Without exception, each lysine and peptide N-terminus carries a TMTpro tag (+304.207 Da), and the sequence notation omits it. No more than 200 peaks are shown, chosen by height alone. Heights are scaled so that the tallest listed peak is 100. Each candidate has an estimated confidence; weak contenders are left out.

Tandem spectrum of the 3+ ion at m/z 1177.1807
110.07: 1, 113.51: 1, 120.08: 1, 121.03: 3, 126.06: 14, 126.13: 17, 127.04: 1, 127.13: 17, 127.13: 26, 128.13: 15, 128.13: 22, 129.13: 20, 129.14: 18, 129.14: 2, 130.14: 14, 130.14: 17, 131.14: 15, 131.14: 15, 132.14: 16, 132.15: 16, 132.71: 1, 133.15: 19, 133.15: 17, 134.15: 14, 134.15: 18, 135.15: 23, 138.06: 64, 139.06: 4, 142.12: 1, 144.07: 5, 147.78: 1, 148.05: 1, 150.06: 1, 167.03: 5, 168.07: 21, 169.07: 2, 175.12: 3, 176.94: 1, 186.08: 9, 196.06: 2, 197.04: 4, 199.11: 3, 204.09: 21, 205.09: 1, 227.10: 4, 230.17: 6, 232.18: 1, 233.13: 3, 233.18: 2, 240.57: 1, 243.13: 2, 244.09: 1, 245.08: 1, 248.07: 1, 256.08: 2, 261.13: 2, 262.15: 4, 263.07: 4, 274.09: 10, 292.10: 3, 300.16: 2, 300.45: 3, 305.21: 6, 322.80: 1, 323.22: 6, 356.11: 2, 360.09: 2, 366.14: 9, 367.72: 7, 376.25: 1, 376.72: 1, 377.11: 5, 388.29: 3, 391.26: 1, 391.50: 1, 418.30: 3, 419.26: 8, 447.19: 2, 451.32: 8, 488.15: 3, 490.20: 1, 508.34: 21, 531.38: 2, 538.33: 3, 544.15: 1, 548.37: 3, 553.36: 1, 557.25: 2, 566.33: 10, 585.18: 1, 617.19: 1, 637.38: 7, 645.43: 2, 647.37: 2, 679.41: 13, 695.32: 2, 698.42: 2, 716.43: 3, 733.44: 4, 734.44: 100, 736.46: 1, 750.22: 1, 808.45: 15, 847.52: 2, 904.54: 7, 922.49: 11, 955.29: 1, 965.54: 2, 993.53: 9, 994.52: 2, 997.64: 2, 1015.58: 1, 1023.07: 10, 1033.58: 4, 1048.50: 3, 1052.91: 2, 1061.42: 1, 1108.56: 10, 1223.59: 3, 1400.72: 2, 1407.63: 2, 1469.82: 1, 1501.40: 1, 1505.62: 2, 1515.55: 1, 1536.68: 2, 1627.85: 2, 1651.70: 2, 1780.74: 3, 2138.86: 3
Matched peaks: 451.32 (y1) | 508.34 (y2) | 637.38 (y3) | 734.44 (y4) | 367.72 (y4++) | 847.52 (y5) | 904.54 (y6) | 1033.58 (y7) | 419.26 (b1) | 566.33 (b2) | 679.41 (b3) | 808.45 (b4) | 922.49 (b5) | 993.53 (b6) | 1108.56 (b7) | 1223.59 (b8) | 1505.62 (b10) | 716.43 (y4-H2O) | 1015.58 (y7-H2O) | 1407.63 (b10-H3PO4) | 1536.68 (b11-H3PO4) | 1651.70 (b12-H3PO4) | 1780.74 (b13-H3PO4) | 2138.86 (b16-H3PO4) | 391.26 (a1) | 538.33 (a2) | 965.54 (a6) | 199.11 (int PE-CO) | 227.10 (int PE) | 233.13 (int M(ox)I-CO) | 243.13 (int LE) | 244.09 (int EN) | 245.08 (int DE) | 261.13 (int M(ox)I) | 263.07 (int DM(ox)) | 300.16 (int IEG) | 377.11 (int NDM(ox)) | 447.19 (int M(ox)IEG) | 490.20 (int NDM(ox)I) | 120.08 (immonium F) | 305.21 (whole tag) | 126.13 (reporter) | 127.13 (reporter) | 127.13 (reporter) | 128.13 (reporter) | 128.13 (reporter) | 129.13 (reporter) | 129.14 (reporter) | 129.14 (reporter) | 130.14 (reporter) | 130.14 (reporter) | 131.14 (reporter) | 131.14 (reporter) | 132.14 (reporter) | 132.15 (reporter) | 133.15 (reporter) | 133.15 (reporter) | 134.15 (reporter) | 134.15 (reporter) | 135.15 (reporter)
Best hit: NFLENADDS(ph)DEDEENDM(ox)IEGIPEGK (99%)
Theoretical neutral mass: 3528.5260 Da
Precursor error: -1.6 ppm
Matched intensity: 68%
Bonds covered: 16 of 24
Taxon: Homo sapiens
Precursor neutral mass: 3528.520 Da
Cleavage: one end was not made by the enzyme

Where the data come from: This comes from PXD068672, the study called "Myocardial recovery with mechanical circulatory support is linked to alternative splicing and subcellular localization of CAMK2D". Material from Homo sapiens was analysed. Sample conditions: material: left ventricular myocardium. Digest: trypsin. MS/MS acquired on Q Exactive HF-X. The software merged each recognised isotope cluster into one peak at charge 1.